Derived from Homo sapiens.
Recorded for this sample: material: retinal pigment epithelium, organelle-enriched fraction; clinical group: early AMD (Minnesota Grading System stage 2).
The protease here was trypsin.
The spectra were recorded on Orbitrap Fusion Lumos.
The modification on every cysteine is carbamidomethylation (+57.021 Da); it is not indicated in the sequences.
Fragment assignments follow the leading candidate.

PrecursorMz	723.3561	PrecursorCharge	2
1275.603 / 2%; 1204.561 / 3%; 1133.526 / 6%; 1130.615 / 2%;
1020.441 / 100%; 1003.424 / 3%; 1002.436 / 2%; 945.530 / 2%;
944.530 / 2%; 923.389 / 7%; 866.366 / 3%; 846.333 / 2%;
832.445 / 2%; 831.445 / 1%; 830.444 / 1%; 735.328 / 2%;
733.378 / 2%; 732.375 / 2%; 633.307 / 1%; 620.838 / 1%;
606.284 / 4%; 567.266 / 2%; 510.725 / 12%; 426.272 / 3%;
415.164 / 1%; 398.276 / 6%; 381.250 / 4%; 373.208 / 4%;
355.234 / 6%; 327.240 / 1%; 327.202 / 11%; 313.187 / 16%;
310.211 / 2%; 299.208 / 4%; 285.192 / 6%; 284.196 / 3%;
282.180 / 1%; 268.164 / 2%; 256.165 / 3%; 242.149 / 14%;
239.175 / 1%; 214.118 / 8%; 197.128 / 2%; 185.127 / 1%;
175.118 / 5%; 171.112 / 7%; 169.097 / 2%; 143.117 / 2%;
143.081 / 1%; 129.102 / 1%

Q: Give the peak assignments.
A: [(143.081, "int(AA)"), (143.117, "a2"), (171.112, "b2"), (175.118, "y1"), (185.127, "int(AL)"), (214.118, "int(AAA)"), (242.149, "b3"), (256.165, "int(AAL)"), (268.164, "int(LPG)"), (282.180, "int(ALP)"), (285.192, "a4"), (313.187, "b4"), (327.202, "int(AAAL)"), (398.276, "a5"), (415.164, "int(PGME)"), (426.272, "b5"), (510.725, "y9^2"), (567.266, "y10^2"), (606.284, "y5"), (735.328, "y6"), (866.366, "y7"), (923.389, "y8"), (1002.436, "y9-H2O"), (1003.424, "y9-NH3"), (1020.441, "y9"), (1133.526, "y10"), (1204.561, "y11"), (1275.603, "y12")]

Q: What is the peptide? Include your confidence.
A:
- VAAALPGMESTQDR	99%

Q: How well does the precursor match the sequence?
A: From the calculated m/z, 723.3563, an error of -0.3 ppm follows.

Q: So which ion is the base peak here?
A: m/z 1020.441 = y9; the last 9 residues (PGMESTQDR), charge 1+.

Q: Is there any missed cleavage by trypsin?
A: The peptide contains none.